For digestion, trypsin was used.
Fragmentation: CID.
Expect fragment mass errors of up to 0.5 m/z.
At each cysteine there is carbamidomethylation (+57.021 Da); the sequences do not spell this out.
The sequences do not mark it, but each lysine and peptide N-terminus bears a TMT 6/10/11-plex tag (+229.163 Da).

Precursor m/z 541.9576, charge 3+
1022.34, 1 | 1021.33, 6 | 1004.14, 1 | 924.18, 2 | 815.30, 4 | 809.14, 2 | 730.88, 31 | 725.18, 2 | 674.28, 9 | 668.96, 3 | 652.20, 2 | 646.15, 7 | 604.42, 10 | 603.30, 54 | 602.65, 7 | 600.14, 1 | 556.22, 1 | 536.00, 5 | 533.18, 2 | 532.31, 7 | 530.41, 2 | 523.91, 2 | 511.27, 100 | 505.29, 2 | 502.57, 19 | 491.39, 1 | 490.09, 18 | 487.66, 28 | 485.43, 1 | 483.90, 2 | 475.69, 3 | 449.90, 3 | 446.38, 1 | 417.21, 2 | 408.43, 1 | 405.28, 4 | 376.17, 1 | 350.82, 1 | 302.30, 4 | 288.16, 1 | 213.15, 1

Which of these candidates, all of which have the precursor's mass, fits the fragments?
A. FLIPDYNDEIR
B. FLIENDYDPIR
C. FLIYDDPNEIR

A = FLIPDYNDEIR.

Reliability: 99%
Identified fragments: 405.28: y6^2; 417.21: y3; 490.09: b2 or b6^2; 502.57: y8-NH3^2 or y8-H2O^2; 511.27: y8^2; 532.31: y4; 533.18: y4 iso1; 536.00: p-H2O^3; 603.30: b3; 646.15: y5; 668.96: b9^2; 725.18: b10^2; 815.30: b5; 924.18: y7; 1021.33: y8; 1022.34: y8 iso1